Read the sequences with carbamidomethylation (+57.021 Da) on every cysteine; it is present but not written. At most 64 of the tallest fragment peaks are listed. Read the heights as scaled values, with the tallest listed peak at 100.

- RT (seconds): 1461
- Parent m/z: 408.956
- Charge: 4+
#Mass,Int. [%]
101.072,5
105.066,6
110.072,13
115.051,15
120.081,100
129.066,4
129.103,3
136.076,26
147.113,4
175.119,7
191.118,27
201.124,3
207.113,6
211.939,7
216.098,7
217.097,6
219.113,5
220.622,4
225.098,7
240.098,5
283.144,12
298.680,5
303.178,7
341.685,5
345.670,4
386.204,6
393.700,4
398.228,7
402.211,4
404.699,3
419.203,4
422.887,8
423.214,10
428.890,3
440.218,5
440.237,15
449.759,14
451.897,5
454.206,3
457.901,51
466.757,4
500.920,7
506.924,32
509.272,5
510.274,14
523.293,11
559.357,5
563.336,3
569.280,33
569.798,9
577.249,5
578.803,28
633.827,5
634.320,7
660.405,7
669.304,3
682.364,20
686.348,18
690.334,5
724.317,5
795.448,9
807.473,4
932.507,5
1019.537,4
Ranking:
1) [Carbamyl]-AFSQHSHLIEHQR: confident, 99%
Modified residues: carbamylation on the N-terminus
Cleavages seen: 12 of 12
Precursor neutral mass: 1631.795 Da
Order taken from the database: none
Peak identities: 175.119 y1; 303.178 y2; 440.237 y3; 220.622 y3++; 569.280 y4; 682.364 y5; 341.685 y5++; 795.448 y6; 398.228 y6++; 932.507 y7; 466.757 y7++; 1019.537 y8; 510.274 y8++; 578.803 y9++; 386.204 y9+++; 428.890 y10+++; 686.348 y11++; 457.901 y11+++; 506.924 y12+++; 115.051 b1; 423.214 y3-NH3; 569.798 y9-H2O++; 633.827 y10-H2O++; 634.320 y10-NH3++; 404.699 precursor-NH3++++; 216.098 internal-SQ; 225.098 internal-HS; 101.072 Imm-Q; 110.072 Imm-H; 120.081 Imm-F

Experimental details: The origin of the sample is Homo sapiens. Sample conditions: strain: U2OS; material: cells; method: Q Exactive HF; fraction: F4. The protein sample was treated with trypsin for digestion. Peptide fragmentation: HCD.